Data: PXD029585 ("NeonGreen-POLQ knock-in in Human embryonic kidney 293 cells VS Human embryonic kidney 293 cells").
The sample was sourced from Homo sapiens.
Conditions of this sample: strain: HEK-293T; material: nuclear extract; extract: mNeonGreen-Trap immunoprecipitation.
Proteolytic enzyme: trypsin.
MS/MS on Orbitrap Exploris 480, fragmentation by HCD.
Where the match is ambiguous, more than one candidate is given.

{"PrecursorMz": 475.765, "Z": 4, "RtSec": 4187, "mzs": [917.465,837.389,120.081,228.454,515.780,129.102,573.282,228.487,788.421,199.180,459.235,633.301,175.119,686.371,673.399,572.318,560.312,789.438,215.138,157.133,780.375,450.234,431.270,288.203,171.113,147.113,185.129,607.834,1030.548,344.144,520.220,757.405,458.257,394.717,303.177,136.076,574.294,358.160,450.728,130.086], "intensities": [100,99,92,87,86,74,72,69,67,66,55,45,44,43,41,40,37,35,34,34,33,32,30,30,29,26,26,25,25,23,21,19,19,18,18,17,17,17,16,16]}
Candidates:
#1 TKLDDLALLEDLEKQR | very strong
Formula: C82H142N22O29
Theoretical neutral mass: 1899.0313 Da
Share of listed intensity explained: 53%
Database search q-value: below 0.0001
Protein: Serine/threonine-protein kinase PRP4 homolog (PRP4K, Q13523)
Measured neutral mass: 1899.031 Da
Order not fixed by the main ion series: T1-D4
Peak assignments: internal LA-CO 157.133, y1 175.119, internal LA 185.129, y2 303.177, internal LDD 344.144, internal LED 358.160, y6++ 394.717, y3 431.270, y7-H2O++ 450.234, y7-NH3++ 450.728, b4 458.257, y7++ 459.235, y8++ 515.780, y4 560.312, y9++ 572.318, b5 573.282, y10++ 607.834, y5 673.399, b6 686.371, b7 757.405, y6 788.421, y7 917.465, y8 1030.548